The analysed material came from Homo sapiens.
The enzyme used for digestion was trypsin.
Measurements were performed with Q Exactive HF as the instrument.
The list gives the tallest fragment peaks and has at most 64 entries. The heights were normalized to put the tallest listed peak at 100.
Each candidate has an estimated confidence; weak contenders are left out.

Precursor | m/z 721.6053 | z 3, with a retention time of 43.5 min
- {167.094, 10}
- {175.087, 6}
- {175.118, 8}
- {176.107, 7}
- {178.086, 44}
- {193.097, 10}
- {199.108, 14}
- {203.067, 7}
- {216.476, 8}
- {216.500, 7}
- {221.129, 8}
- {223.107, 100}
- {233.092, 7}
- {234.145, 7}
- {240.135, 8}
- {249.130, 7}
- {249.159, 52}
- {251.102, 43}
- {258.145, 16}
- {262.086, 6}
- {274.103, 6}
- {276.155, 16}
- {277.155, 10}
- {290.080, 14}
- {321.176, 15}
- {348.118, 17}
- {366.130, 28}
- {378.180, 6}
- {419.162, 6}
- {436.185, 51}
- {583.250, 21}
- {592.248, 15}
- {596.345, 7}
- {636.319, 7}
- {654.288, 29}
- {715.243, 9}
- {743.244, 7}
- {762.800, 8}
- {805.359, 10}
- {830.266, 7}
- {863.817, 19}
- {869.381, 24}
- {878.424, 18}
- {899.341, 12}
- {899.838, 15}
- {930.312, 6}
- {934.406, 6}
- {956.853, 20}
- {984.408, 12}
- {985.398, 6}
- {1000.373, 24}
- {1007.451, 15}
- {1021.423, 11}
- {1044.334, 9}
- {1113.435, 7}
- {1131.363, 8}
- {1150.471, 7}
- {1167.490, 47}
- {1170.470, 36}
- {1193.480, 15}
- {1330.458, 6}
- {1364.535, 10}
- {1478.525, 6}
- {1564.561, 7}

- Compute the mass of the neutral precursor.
  That works out to 2161.794 Da: (m/z − 1.00728) × 3.

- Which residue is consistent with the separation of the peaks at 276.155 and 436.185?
  A gap of 160.030 fits cysteine (C) with carbamidomethylation, residue mass 160.031.

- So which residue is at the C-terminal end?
  Lysine, K.

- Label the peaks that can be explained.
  {"y2+": 276.155, "y3+": 436.185, "y4+": 583.250, "y5+": 654.288, "y7+": 869.381, "y8+": 984.408, "y9+": 1113.435, "y10+": 1170.470, "y11+": 1364.535, "y12++": 762.800, "y14++": 863.817, "y15++": 899.341, "y16++": 956.853, "y17++": 1000.373, "b2+": 251.102, "b3+": 366.130, "y2-H2O+": 258.145, "b2-H2O+": 233.092, "b3-H2O+": 348.118, "b4-H2O+": 419.162, "a2+": 223.107, "int(SD)": 203.067, "int(C[Carbamidomethyl]E-CO)": 262.086, "int(SDA)": 274.103, "int(C[Carbamidomethyl]E)": 290.080, "y15++ 13C": 899.838}

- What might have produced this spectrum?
  1. YSDASDC[Carbamidomethyl]H[Carbamidomethyl]GEDSQAFC[Carbamidomethyl]EK (0.85)
2. anything else (0.15)

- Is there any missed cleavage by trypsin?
  Zero.

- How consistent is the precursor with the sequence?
  The calculated value is m/z 721.6057, and the resulting error is -0.6 ppm.

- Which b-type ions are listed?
  b2 and b3.

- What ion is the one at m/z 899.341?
  m/z 899.341 corresponds to y15++, i.e. the last 15 residues (ASDCHGEDSQAFCEK), charge 2+.